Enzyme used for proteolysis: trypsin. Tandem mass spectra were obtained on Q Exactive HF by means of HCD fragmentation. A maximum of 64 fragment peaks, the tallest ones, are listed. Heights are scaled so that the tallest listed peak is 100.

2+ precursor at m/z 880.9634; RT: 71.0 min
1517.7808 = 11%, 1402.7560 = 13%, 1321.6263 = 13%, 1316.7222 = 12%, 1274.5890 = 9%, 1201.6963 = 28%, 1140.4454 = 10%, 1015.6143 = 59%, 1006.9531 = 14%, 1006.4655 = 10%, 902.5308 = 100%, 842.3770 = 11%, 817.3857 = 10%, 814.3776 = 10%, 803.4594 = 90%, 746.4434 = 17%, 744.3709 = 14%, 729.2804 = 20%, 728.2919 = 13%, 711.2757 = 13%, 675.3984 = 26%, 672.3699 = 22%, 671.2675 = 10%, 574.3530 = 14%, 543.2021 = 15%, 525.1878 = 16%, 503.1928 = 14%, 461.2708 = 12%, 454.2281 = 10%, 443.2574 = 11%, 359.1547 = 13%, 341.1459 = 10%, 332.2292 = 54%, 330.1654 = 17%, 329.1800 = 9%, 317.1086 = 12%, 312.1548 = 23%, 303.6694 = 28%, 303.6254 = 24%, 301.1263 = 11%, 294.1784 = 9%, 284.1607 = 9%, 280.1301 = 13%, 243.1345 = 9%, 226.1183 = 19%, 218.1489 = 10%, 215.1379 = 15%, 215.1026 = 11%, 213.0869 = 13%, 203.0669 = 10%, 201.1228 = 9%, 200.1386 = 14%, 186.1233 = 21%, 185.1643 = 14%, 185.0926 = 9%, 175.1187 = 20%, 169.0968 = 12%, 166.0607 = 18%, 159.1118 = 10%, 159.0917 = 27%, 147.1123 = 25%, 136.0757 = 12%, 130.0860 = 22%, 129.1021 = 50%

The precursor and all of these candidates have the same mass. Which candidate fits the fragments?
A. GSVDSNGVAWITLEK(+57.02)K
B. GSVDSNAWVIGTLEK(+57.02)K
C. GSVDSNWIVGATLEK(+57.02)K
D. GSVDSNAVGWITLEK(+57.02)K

C. Matches (b and y ions) = 9 for A, 9 for B, 13 for C and 9 for D.

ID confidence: probable
Interpreted peaks: 129.1021 [y1-H2O], 130.0860 [y1-NH3], 147.1123 [y1], 159.0917 [imm. W], 203.0669 [int DS], 215.1026 [int VD], 215.1379 [int TL], 226.1183 [b3-H2O], 243.1345 [int LE], 301.1263 [int NW], 317.1086 [int DSN], 329.1800 [int VGAT], 332.2292 [y2], 341.1459 [b4-H2O], 359.1547 [b4], 443.2574 [y3-H2O], 461.2708 [y3], 543.2021 [b6-NH3], 574.3530 [y4], 675.3984 [y5], 728.2919 [b7-H2O], 729.2804 [b7-NH3], 746.4434 [y6], 803.4594 [y7], 842.3770 [b8-NH3], 902.5308 [y8], 1015.6143 [y9], 1201.6963 [y10], 1402.7560 [y12], 1517.7808 [y13]